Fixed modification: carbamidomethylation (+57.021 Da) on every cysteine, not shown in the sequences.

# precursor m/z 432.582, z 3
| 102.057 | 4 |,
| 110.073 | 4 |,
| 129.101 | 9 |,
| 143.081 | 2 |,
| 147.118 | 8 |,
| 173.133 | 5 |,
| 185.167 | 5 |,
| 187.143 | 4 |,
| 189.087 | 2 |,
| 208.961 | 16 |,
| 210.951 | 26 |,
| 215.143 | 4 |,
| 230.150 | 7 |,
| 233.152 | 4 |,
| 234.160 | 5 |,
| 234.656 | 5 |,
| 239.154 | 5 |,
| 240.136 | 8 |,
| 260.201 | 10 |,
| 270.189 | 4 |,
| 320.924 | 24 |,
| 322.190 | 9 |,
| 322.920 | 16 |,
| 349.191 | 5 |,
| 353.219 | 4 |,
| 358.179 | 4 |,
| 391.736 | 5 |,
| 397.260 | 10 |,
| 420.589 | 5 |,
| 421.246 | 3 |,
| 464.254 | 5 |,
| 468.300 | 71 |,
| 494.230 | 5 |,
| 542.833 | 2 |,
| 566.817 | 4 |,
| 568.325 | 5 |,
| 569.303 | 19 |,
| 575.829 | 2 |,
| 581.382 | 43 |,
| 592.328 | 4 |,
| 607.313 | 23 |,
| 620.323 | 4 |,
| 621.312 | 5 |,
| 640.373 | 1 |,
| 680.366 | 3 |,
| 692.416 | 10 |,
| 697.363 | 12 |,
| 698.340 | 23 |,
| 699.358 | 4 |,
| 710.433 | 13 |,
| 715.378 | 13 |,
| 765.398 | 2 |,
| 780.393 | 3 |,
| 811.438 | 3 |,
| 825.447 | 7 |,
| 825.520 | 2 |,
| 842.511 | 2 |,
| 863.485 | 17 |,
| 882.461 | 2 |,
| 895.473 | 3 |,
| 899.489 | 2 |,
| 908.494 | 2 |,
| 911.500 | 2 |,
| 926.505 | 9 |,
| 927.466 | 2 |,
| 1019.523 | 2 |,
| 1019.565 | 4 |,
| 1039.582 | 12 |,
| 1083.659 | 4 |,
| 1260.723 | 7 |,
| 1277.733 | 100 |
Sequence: QKITDEIAHLK, probability 99%
Modifications: none
Matched intensity: 47%
Bonds covered: 8 of 10
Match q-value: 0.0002
Precursor neutral mass: 1294.724 Da
Annotation:
260.201 y2
397.260 y3
468.300 y4
234.656 y4^2+
581.382 y5
710.433 y6
825.447 y7
926.505 y8
1039.582 y9
715.378 b6
358.179 b6^2+
899.489 b8
692.416 y6-18
908.494 y8-18
575.829 y10-17^2+
239.154 b2-18
240.136 b2-17
353.219 b3-17
568.325 b5-18
569.303 b5-17
697.363 b6-18
698.340 b6-17
811.438 b7-17
882.461 b8-17
1019.523 b9-17
566.817 b10-17^2+
215.143 internal-IT
322.190 internal-IAH
102.057 E immonium
110.073 H immonium

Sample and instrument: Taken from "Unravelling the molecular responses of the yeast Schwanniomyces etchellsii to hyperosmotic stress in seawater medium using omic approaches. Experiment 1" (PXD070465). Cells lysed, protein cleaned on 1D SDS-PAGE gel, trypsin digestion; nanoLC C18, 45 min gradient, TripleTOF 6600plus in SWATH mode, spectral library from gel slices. Conditions of this sample: organism: Schwanniomyces etchellsii; strain: CECT 11406; material: yeast cells. The digesting enzyme was trypsin. MS used: TripleTOF 6600+.